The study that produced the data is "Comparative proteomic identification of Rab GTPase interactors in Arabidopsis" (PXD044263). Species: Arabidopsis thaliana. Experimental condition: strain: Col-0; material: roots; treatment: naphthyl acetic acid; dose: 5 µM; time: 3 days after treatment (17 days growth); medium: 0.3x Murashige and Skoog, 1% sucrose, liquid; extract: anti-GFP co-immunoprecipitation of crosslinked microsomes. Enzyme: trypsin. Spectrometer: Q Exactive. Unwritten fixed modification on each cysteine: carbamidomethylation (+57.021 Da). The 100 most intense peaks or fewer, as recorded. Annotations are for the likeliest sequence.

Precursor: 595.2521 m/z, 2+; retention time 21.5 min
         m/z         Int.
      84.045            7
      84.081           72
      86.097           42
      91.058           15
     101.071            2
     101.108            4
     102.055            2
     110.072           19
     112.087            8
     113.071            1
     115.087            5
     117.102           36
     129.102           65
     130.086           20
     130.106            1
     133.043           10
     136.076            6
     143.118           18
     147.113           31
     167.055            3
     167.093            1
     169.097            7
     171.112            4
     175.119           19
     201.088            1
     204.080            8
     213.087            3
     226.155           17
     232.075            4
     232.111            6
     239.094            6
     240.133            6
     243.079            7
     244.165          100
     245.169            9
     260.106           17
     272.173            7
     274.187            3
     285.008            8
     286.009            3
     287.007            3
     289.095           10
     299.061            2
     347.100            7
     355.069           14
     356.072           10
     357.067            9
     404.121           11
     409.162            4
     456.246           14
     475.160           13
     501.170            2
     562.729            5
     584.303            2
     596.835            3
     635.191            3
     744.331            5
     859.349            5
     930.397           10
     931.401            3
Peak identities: y1 +K = 147.113, y2 +P = 244.165, y4 +PD = 456.246, y6 +GA = 584.303, y7 +C = 744.331, y8 +D = 859.349, y9 +A = 930.397, b2 +VC = 260.106, y1-H2O = 129.102, y1-NH3 = 130.086, y2-H2O = 226.155, a2 = 232.111, int(CGA) = 289.095, int(CAD) = 347.100, int(ADCG) = 404.121, imm. K-NH3 = 84.081, imm. K = 101.108, imm. C(cam) = 133.043, y1-H2O isotope = 130.106, y2 isotope = 245.169, y9 isotope = 931.401
Peptide matches:
  VCADCGAPDPK: very high
Precursor error: -0.6 ppm; Share of listed intensity explained: 57%; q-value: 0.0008; Order not fixed by the main ion series: V1-C2, G6-A7, P8-D9